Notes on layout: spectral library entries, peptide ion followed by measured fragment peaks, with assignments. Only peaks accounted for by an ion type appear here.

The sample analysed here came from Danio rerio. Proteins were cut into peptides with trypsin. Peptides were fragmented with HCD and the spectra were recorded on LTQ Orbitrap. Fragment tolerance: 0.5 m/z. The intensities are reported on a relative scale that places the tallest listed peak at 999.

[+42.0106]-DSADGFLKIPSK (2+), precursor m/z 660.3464
129.1	658	y1-H2O
147.0	327	y1
227.1	750	b2-H2O
234.2	290	y2
245.0	388	b2
313.2	134	y3-H2O
316.1	177	b3
331.1	999	y3
416.8	171	y7^2+
444.3	294	y4
470.0	225	b5-H2O
488.0	304	b5
635.3	205	b6
685.5	138	y6
832.5	108	y7
987.6	133	y9-NH3
989.6	200	b9
1075.7	245	y10
Confidence: 0.85